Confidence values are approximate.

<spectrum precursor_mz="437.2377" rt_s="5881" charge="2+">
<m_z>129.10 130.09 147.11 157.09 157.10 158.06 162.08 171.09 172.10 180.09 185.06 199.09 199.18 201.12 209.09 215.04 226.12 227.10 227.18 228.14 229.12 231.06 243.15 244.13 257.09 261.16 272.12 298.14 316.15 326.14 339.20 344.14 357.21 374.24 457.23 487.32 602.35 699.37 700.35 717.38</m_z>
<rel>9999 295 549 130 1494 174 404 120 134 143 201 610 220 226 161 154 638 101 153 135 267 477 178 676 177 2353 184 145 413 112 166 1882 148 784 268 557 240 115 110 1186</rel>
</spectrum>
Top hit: GVDDLLNK, confident
Calculated monoisotopic mass: 872.4603 Da; Mass error: +0.6 ppm; Matched intensity: 85%; Cleavages seen: 6 of 7; Observed mass: 872.461 Da; Termini: one end was not made by the enzyme
Identified fragments: 147.11 -> y1+; 261.16 -> y2+; 374.24 -> y3+; 487.32 -> y4+; 602.35 -> y5+; 717.38 -> y6+; 157.10 -> b2+; 272.12 -> b3+; 130.09 -> y1-NH3+; 243.15 -> y2-H2O+; 357.21 -> y3-NH3+; 699.37 -> y6-H2O+; 700.35 -> y6-NH3+; 129.10 -> a2+; 244.13 -> a3+; 199.18 -> int LL-CO; 201.12 -> int DL-CO; 227.18 -> int LL; 228.14 -> int LN; 229.12 -> int DL; 231.06 -> int DD; 344.14 -> int DDL; 457.23 -> int DDLL

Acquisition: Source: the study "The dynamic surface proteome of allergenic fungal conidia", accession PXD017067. The enzyme used for digestion was trypsin. What were the spectra measured on? Q Exactive.